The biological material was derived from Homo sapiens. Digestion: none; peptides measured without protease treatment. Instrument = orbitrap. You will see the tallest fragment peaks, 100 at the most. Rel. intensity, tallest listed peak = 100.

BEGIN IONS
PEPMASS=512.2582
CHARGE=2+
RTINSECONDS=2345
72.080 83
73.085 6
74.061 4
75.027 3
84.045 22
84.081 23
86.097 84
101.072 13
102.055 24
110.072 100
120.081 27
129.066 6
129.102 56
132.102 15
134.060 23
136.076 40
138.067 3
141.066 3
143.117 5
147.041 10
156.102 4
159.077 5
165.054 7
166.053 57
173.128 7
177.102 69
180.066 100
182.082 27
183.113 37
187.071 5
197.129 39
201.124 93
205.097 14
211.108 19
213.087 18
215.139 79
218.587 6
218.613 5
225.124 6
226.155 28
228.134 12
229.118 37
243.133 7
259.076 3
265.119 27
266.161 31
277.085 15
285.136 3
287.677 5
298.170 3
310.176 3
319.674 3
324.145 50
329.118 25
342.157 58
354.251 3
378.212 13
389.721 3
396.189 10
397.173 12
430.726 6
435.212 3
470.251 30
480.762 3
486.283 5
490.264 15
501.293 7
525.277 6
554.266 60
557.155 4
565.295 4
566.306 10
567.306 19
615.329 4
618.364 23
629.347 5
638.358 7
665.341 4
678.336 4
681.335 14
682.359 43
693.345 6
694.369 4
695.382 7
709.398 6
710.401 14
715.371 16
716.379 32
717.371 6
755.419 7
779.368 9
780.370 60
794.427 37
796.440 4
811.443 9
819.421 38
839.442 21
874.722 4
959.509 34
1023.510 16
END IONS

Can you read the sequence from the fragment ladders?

A neutral mass of 1022.502 Da follows from the precursor at m/z 512.2582 with charge 2+.

y ladder from the C-terminus, baseline water + proton = 19.018:
y1 182.082: +163.064 = Y
y2 329.118: +147.036 = M(+15.99)
y4 554.266: +225.148 = a gap (could be K + P, in either order)
y5 682.359: +128.093 = K
y6 819.421: +137.062 = H
End of the y ladder to MH+: 204.09 = a gap (could be F + G, in either order)

b ions read from the N-terminal end; the starting point is a proton (1.007):
b2 205.097: +204.090 = a gap (could be F + G, in either order)
b3 342.157: +137.060 = H
b4 470.251: +128.094 = K
b5 567.306: +97.055 = P
Subtract the last b ion from the whole peptide (MH+, less water): 438.19 = an unassigned stretch

Joining the ladders at b 567.306 and y 329.118: 128.09 = K

That gives [gap 204.090]HKPKM[Oxidation]Y; these steps do not settle the rest.

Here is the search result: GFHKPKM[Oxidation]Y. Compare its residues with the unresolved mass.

- GF: calculated 204.090, observed 204.090
Whole peptide: calculated 1022.501 Da, measured 1022.502.

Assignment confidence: confident, 99%
Assigned peaks:
* 110.072 = Imm-H
* 177.102 = a2
* 554.266 = y4
* 342.157 = b3
* 324.145 = b3-H2O
* 682.359 = y5
* 136.076 = Imm-Y
* 819.421 = y6
* 470.251 = b4
* 120.081 = Imm-F
* 182.082 = y1
* 265.119 = y2-CH4SO
* 329.118 = y2
* 84.081 = Imm-K-NH3
* 618.364 = y5-CH4SO
* 567.306 = b5
* 1023.510 = prec
* 490.264 = y4-CH4SO
* 205.097 = b2
* 755.419 = y6-CH4SO
* 665.341 = y5-NH3
* 354.251 = internal-KPK